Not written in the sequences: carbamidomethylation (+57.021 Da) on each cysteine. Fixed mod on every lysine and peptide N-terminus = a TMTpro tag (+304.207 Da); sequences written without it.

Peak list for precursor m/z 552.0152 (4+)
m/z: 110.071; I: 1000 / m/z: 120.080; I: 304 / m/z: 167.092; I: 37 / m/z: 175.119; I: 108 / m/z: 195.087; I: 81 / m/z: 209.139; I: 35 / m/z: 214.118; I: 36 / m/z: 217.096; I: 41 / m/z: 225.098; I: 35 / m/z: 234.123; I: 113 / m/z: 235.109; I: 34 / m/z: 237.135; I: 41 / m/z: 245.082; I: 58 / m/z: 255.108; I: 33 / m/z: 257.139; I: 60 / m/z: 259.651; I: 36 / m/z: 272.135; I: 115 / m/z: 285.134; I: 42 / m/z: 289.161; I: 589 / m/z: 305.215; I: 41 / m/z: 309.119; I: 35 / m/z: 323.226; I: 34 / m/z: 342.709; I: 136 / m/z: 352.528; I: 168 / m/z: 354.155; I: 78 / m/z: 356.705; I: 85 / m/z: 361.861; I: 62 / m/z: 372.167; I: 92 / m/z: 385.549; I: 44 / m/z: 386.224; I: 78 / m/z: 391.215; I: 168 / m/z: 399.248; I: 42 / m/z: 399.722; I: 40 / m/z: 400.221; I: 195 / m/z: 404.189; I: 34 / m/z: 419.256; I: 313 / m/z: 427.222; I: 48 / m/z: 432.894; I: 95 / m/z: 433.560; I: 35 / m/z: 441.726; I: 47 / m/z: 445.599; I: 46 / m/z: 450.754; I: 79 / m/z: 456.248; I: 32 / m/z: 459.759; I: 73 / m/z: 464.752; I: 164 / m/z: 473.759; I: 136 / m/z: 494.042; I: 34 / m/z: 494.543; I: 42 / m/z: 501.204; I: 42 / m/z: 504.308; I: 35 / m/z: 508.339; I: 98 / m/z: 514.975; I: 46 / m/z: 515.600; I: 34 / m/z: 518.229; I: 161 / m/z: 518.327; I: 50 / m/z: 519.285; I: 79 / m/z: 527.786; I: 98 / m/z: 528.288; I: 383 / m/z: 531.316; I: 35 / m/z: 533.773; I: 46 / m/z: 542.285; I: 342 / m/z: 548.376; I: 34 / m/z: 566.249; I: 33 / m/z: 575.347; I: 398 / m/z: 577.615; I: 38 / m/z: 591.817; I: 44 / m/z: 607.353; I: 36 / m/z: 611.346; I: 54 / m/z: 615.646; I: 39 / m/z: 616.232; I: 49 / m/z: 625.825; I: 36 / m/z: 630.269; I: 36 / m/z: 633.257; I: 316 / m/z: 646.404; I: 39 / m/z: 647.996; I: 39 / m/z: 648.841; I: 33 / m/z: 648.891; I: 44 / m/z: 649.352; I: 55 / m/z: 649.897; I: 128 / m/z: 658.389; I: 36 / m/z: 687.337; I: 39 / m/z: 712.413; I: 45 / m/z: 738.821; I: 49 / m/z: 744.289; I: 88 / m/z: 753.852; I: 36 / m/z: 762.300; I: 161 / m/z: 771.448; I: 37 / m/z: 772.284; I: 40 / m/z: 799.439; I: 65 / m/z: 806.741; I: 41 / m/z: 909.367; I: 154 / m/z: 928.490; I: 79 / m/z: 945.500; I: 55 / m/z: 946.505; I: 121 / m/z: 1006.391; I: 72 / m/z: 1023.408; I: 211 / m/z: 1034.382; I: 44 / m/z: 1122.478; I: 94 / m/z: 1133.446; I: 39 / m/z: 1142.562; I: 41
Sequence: NVGHSFHVNFEDNDNR
Conf.: 99%
Modifications: only the fixed ones; Calculated mass: 2204.0320 Da; Error: -0.1 ppm; Cleavages seen: 15 of 15; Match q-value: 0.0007; Protein's organism: Homo sapiens; Measured neutral mass: 2204.032 Da
Annotated peaks: y1 (175.119), y2 (289.161), y3 (404.189), y4 (518.229), y5 (633.257), y6 (762.300), y7 (909.367), y8 (1023.408), y9 (1122.478), y10^2 (630.269), b1 (419.256), b2 (518.327), b3 (575.347), b4 (712.413), b4^2 (356.705), b5 (799.439), b5^2 (400.221), b6 (946.505), b6^2 (473.759), b7^2 (542.285), b7^3 (361.861), b8^2 (591.817), b9^2 (648.841), b9^3 (432.894), y2-NH3 (272.135), y4-NH3 (501.204), y5-NH3 (616.232), y6-H2O (744.289), y8-NH3 (1006.391), b5-H2O^2 (391.215), b6-H2O (928.490), b6-H2O^2 (464.752), b7-NH3^2 (533.773), internal-GH-CO (167.092), internal-GH (195.087), internal-HV-CO (209.139), internal-VN (214.118), internal-SF-H2O (217.096), internal-HS (225.098), internal-SF (235.109), internal-HV (237.135), internal-FH-CO (257.139), internal-FH (285.134), internal-HSF-H2O (354.155), internal-HSF (372.167), immonium H (110.071), immonium F (120.080), intact tag (305.215)

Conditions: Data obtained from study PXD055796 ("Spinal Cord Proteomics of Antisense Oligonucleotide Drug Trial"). The sample originates from Homo sapiens. Sample conditions: run type: fraction series; material: spinal cord tissue; extract: high-pH reversed-phase peptide fraction; fraction: 62. The protease here was trypsin. Which instrument and fragmentation? Orbitrap Astral and HCD.